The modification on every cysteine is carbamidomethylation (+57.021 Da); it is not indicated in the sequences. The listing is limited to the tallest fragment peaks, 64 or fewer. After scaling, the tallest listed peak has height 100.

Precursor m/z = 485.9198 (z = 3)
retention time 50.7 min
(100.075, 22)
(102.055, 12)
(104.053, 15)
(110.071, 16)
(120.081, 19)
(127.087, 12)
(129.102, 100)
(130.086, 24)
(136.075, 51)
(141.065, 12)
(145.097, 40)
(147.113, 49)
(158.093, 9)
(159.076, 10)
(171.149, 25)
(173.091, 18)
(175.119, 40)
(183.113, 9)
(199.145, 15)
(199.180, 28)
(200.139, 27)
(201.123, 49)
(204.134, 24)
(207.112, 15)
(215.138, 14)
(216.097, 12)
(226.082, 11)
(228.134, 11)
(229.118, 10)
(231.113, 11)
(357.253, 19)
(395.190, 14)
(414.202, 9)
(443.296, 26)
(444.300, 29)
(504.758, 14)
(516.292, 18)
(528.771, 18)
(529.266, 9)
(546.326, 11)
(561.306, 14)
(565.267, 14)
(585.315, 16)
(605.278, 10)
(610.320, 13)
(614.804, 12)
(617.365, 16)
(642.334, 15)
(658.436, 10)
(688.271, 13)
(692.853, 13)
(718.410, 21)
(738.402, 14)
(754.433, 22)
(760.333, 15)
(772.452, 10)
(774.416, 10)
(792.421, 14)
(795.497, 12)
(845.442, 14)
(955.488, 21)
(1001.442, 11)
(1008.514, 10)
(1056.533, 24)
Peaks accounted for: 147.113 is y1 +K; 792.421 is y6; 955.488 is y7 +Y; 1056.533 is y8 +T; 528.771 is y8++; 585.315 is y9++ +L; 642.334 is y10++ +N; 692.853 is y11++ +T; 173.091 is b2 +AT; 129.102 is y1-H2O; 130.086 is y1-NH3; 774.416 is y6-H2O; 145.097 is a2; 136.075 is Imm-Y
Likeliest peptide: ATNLTYDKW[+15.9949]TVK [0.70]
Neutral mass: 1454.738 Da

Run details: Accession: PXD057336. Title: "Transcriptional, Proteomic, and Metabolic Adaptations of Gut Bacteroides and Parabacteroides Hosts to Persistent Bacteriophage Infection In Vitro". Digestion was done with trypsin. MS instrument: Orbitrap Exploris 480 | fragmentation: HCD.